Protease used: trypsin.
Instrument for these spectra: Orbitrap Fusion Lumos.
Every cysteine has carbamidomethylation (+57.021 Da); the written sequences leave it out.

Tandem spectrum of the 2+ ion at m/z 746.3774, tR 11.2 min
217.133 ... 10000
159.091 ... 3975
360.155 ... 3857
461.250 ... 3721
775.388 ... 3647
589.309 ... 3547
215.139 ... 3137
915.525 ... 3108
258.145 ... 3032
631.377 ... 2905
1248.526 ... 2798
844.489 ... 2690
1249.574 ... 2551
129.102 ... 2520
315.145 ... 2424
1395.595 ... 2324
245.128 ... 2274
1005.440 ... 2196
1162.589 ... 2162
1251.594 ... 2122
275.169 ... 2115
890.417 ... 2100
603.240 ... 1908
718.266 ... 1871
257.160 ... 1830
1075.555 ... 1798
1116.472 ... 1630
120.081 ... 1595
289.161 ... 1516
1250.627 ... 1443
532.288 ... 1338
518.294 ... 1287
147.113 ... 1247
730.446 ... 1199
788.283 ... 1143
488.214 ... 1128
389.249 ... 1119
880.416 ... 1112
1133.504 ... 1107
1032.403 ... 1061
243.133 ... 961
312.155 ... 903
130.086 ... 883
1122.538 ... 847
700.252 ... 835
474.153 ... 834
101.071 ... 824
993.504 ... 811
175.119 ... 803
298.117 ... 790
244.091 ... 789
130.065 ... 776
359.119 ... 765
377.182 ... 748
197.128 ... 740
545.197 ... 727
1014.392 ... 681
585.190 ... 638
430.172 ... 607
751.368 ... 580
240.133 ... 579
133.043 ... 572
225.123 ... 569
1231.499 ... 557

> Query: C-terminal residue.
R (arginine).

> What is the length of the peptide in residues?
13 amino acid residues.

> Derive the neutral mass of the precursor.
1490.740 Da. Working: subtract the proton mass 1.00728 from the m/z, then multiply by 2.

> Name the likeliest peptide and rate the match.
  ELSSCANVLELTR (confidence 99%)

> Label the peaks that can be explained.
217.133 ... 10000 n/a
159.091 ... 3975 n/a
360.155 ... 3857 n/a
461.250 ... 3721 n/a
775.388 ... 3647 n/a
589.309 ... 3547 n/a
215.139 ... 3137 a2
915.525 ... 3108 y8
258.145 ... 3032 n/a
631.377 ... 2905 y5
1248.526 ... 2798 n/a
844.489 ... 2690 y7
1249.574 ... 2551 n/a
129.102 ... 2520 n/a
315.145 ... 2424 n/a
1395.595 ... 2324 n/a
245.128 ... 2274 n/a
1005.440 ... 2196 n/a
1162.589 ... 2162 y10
1251.594 ... 2122 n/a
275.169 ... 2115 n/a
890.417 ... 2100 n/a
603.240 ... 1908 n/a
718.266 ... 1871 n/a
257.160 ... 1830 n/a
1075.555 ... 1798 y9
1116.472 ... 1630 n/a
120.081 ... 1595 n/a
289.161 ... 1516 n/a
1250.627 ... 1443 n/a
532.288 ... 1338 n/a
518.294 ... 1287 y4
147.113 ... 1247 n/a
730.446 ... 1199 y6
788.283 ... 1143 n/a
488.214 ... 1128 n/a
389.249 ... 1119 y3
880.416 ... 1112 n/a
1133.504 ... 1107 n/a
1032.403 ... 1061 n/a
243.133 ... 961 b2
312.155 ... 903 b3-H2O
130.086 ... 883 n/a
1122.538 ... 847 n/a
700.252 ... 835 n/a
474.153 ... 834 n/a
101.071 ... 824 n/a
993.504 ... 811 n/a
175.119 ... 803 y1
298.117 ... 790 n/a
244.091 ... 789 n/a
130.065 ... 776 n/a
359.119 ... 765 n/a
377.182 ... 748 n/a
197.128 ... 740 n/a
545.197 ... 727 n/a
1014.392 ... 681 n/a
585.190 ... 638 n/a
430.172 ... 607 n/a
751.368 ... 580 n/a
240.133 ... 579 n/a
133.043 ... 572 C(cam) immonium
225.123 ... 569 b2-H2O
1231.499 ... 557 n/a